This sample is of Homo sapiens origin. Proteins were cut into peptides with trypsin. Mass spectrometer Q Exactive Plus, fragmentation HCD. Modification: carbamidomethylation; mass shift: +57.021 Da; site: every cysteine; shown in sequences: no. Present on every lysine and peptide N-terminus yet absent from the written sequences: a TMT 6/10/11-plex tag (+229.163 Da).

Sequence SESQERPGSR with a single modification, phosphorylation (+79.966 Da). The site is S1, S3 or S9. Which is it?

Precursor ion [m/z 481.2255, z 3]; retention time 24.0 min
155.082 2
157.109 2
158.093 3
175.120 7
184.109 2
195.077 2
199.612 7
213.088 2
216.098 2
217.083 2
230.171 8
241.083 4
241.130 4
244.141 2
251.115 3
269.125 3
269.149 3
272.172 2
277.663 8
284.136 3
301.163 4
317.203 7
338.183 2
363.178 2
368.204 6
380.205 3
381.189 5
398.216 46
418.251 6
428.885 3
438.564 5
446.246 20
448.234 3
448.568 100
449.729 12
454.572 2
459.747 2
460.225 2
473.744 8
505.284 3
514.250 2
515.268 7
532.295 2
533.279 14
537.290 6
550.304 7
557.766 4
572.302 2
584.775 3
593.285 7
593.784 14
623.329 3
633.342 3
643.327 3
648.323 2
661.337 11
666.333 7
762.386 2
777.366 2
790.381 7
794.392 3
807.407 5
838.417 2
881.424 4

b6++ at 473.744, b3 at 533.279 and b4 at 661.337: consistent with S9, not with S3. Compatible with b2 at 446.246, b3 at 533.279 and b4 at 661.337: S9. Not compatible: S1. S9 bears the modification, and the peptide is SESQERPGS(ph)R.

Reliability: 0.99
Ions assigned: 155.082 [int(PG)], 157.109 [y1-H2O], 158.093 [y1-NH3], 175.120 [y1], 199.612 [y4-H3PO4++], 216.098 [int(SQ)], 217.083 [int(ES)], 230.171 [intact tag], 244.141 [y2-H3PO4], 277.663 [y5-H3PO4++], 301.163 [y3-H3PO4], 317.203 [b1], 398.216 [y4-H3PO4], 418.251 [a2], 446.246 [b2], 448.568 [parent-H3PO4+++], 449.729 [y8-H3PO4++], 473.744 [b6++], 505.284 [a3], 514.250 [y9-H3PO4++], 515.268 [b3-H2O], 533.279 [b3], 633.342 [a4], 643.327 [b4-H2O], 661.337 [b4], 762.386 [a5], 790.381 [b5]